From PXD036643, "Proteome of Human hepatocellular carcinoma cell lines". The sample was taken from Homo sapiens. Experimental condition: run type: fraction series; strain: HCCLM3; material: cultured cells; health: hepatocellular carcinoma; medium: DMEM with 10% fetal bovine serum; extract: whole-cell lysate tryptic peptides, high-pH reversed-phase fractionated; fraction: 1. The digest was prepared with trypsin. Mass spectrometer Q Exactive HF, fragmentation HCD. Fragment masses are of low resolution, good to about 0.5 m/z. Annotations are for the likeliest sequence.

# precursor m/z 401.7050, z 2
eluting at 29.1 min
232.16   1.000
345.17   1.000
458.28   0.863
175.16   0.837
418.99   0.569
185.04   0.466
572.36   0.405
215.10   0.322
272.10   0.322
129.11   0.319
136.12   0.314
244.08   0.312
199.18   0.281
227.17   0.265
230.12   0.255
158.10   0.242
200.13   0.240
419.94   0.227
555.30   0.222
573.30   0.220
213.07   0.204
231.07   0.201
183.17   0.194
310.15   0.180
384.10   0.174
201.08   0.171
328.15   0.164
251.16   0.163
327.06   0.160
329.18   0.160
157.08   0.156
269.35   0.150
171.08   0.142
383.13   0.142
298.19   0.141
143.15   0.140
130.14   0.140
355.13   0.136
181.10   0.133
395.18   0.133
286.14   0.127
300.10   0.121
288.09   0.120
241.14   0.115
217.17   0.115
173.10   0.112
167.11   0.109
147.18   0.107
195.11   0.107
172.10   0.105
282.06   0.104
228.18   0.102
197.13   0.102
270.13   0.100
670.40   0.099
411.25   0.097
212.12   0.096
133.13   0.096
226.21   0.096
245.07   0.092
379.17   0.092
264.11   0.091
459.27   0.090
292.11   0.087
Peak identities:
* 157.08 = y1-H2O
* 158.10 = y1-NH3
* 173.10 = a2
* 175.16 = y1
* 183.17 = b2-H2O
* 201.08 = b2
* 232.16 = y2
* 244.08 = a3
* 272.10 = b3
* 345.17 = y3
* 458.28 = b5
* 459.27 = b5 M+1
Top candidate: EAAGELGR
Confidence: very likely, 95%
PTMs: none
Chemical formula: C32H55N11O13
Calculated monoisotopic mass: 801.3981 Da
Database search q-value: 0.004
Organism: Homo sapiens
Measured neutral mass: 801.395 Da
Order not shown by the fragments: E1-A2, G4-E5